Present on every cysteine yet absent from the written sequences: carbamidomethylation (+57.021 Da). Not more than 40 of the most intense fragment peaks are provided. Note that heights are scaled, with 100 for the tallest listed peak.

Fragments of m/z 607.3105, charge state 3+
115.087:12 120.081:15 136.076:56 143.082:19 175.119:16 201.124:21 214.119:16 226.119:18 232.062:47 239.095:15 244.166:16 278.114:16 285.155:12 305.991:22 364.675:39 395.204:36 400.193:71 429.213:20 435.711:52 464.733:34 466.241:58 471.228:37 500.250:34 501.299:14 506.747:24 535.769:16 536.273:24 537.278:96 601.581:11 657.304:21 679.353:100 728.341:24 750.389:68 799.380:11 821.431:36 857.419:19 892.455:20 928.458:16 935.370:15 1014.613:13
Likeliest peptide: ISPQMSAAAAAAAAAAAYGR
Estimated probability: 0.99
Lower-ranked matches: none
Modified residues: none; Elemental formula: C77H126N24O25S; Calculated mass: 1818.9047 Da; Mass error: +2.7 ppm; Intensity explained: 49%; Protein: Transducin-like enhancer protein 4 (TLE4, Q04727)
Matched peaks:
175.119  y1+ +R
395.204  y3+ +YG
466.241  y4+ +A
537.278  y5+ +A
679.353  y7+ +AA
750.389  y8+ +A
821.431  y9+ +A
201.124  b2+ +IS
857.419  b9+
928.458  b10+ +A
115.087  internal AA-CO
143.082  internal AA
214.119  internal AAA
226.119  internal PQ
285.155  internal AAAA
136.076  imm. Y

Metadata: The sample analysed here came from Homo sapiens. These are HCD spectra.